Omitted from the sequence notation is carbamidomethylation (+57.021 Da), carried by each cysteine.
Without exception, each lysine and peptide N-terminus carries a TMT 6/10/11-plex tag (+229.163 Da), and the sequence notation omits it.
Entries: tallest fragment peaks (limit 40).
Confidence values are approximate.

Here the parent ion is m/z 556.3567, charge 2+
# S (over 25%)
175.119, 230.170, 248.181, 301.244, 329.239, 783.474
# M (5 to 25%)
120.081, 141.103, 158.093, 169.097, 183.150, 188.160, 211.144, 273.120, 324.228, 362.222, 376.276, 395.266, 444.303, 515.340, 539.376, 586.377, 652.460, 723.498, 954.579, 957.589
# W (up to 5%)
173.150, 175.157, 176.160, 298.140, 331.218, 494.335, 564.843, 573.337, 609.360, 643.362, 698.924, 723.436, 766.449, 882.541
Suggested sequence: VPLLAVDR, probability 0.99
Mods: only the fixed ones
Mass error: +2.2 ppm
Precursor neutral mass: 1110.699 Da
Order not shown by the fragments: P2-L3, V6-D7
What each peak is: {"158.093": "y1-NH3", "175.119": "y1", "230.170": "cleaved tag", "273.120": "y2-NH3", "301.244": "a1", "324.228": "int. PLL", "329.239": "b1", "395.266": "int. PLLA", "494.335": "int. PLLAV", "539.376": "b3", "573.337": "y5", "609.360": "int. PLLAVD", "652.460": "b4", "723.498": "b5", "766.449": "y7-NH3", "783.474": "y7"}

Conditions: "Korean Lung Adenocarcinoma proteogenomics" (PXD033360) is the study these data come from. The sample is from Homo sapiens. Sample details: material: lung tissue; clinical group: never-smoker lung adenocarcinoma without EGFR or ALK alteration; extract: tryptic peptides, high-pH reversed-phase fraction, global proteome; fraction: 19. Enzyme used for proteolysis: trypsin. Instrument = Q Exactive; fragmentation = HCD.